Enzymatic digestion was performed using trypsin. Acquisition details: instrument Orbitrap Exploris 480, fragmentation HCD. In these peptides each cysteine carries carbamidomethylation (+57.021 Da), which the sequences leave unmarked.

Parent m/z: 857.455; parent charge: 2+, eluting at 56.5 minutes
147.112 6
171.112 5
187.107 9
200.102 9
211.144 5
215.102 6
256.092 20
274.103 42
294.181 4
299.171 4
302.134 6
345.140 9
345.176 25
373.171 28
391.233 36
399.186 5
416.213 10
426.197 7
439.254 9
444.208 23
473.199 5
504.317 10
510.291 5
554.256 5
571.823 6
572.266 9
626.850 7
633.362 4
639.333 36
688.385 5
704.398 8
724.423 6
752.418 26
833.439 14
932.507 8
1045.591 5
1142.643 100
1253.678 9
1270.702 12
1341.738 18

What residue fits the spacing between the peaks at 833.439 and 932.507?
Observed 99.068, residue mass 99.068, matched to valine (V).

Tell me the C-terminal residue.
Lysine, i.e. K.

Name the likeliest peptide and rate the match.
ASDVAQPLVEAEIPFK
Confidence: 99%

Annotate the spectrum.
147.112: y1
171.112: internal-VA
187.107: internal-DV-CO
200.102: internal-AQ
211.144: internal-PL
215.102: internal-DV
256.092: b3-H2O
274.103: b3
294.181: y2
299.171: internal-VAQ
302.134: internal-SDV
345.176: a4
373.171: b4
391.233: y3
416.213: a5
426.197: b5-H2O
439.254: internal-PLVE
444.208: b5
504.317: y4
510.291: internal-PLVEA
554.256: b6-H2O
571.823: y10 2+
572.266: b6
626.850: y11-H2O 2+
633.362: y5
639.333: internal-PLVEAE
704.398: y6
833.439: y7
932.507: y8
1045.591: y9
1142.643: y10
1253.678: y11-NH3
1270.702: y11
1341.738: y12

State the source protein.
non-specific serine/threonine protein kinase (HID58_064584, A0ABQ7ZAE5, Brassica napus), residues 173 to 188 (other genes whose proteins hold it: 3).